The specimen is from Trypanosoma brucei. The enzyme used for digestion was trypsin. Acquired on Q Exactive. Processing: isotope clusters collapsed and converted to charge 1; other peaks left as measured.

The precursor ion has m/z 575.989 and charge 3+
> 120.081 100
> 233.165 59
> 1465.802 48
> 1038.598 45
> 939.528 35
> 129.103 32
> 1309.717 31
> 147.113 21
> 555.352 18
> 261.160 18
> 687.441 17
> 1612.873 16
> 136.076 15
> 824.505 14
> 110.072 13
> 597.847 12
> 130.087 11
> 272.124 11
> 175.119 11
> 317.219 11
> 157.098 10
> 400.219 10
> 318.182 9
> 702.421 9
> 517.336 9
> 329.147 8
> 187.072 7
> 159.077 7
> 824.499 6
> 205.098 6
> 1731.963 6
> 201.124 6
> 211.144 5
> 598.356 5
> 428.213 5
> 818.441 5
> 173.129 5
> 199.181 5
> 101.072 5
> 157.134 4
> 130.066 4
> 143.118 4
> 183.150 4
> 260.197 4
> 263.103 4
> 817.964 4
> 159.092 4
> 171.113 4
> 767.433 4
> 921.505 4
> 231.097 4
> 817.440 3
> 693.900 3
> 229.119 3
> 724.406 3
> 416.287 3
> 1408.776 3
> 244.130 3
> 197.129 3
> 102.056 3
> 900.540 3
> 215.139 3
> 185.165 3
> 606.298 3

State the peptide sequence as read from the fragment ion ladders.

The 3+ precursor at m/z 575.989 corresponds to a neutral mass of 1724.945 Da.

Start at 19.018 (water plus a proton) and follow the y series from the C-terminus:
y1 147.113: +128.095 = K
y2 260.197: +113.084 = L/I
y3 317.219: +57.022 = G
y4 416.287: +99.068 = V
y5 517.336: +101.049 = T
y7 687.441: +170.105 = a gap consistent with A + V, or G + L/I
y8 824.499: +137.058 = H
y9 939.528: +115.029 = D
y10 1038.598: +99.070 = V
y ion 1309.717: +271.119 = a gap consistent with D + R
y ion 1408.776: +99.059 = V
y ion 1465.802: +57.026 = G
y ion 1612.873: +147.071 = F
Gap between the last y ion and the whole peptide (MH+): 113.08 = L/I

b series (read from the N-terminus; start 1.007, a proton):
b2 261.160: +260.153 = a gap consistent with F + L/I
b3 318.182: +57.022 = G

Sequence with mass gaps: LFGV[271.119]VDH[170.105]TVGLK. Mass does not tell L from I, so L stands for either.

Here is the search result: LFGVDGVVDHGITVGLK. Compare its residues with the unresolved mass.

The gap of 271.119 is DGV, calculated 271.117.
The gap of 170.105 is GI, calculated 170.106.
Its calculated mass is 1724.946 Da, and the precursor gives 1724.945.

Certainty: confident, 99%
Fragment matches:
| m/z | ion |
|---|---|
| 147.113 | y1 |
| 260.197 | y2 |
| 317.219 | y3 |
| 416.287 | y4 |
| 517.336 | y5 |
| 687.441 | y7 |
| 824.499 | y8 |
| 939.528 | y9 |
| 1038.598 | y10 |
| 597.847 | y12 2+ |
| 1309.717 | y13 |
| 1408.776 | y14 |
| 1465.802 | y15 |
| 1612.873 | y16 |
| 261.160 | b2 |
| 318.182 | b3 |
| 129.103 | y1-H2O |
| 130.087 | y1-NH3 |
| 724.406 | y15-H2O 2+ |
| 233.165 | a2 |
| 143.118 | int GI-CO |
| 157.098 | int GV |
| 171.113 | int GI |
| 173.129 | int TV-CO |
| 197.129 | int IT-H2O |
| 201.124 | int TV |
| 205.098 | int FG |
| 215.139 | int IT |
| 272.124 | int GVD |
| 329.147 | int GVDG |
| 110.072 | immonium H |
| 120.081 | immonium F |